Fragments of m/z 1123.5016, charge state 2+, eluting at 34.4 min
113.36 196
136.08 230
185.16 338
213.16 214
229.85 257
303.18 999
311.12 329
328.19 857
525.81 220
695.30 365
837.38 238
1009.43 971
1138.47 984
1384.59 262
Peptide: LVDFNTGDFVEGDAANYDQR
Conf.: 90%
Modified residues: none
Observed mass: 2244.989 Da
Order not fixed by the main ion series: L1-V2, F4-D8, F9-V10, G12-D13, N16-D18, Q19-R20
Assigned peaks: y2+ at 303.18 | y10+ at 1138.47 | y9+ at 1009.43 | b3+ at 328.19 | y5+ at 695.30 | a2+ at 185.16 | y12+ at 1384.59 | y7+ at 837.38 | imm(Y) at 136.08 | b2+ at 213.16

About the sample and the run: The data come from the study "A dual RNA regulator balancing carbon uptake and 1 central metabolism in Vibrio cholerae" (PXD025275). The sample originates from Vibrio cholerae O1 biovar El Tor str. N16961. Digestion was done with trypsin. Fragmentation by HCD; spectra measured on Q Exactive Plus.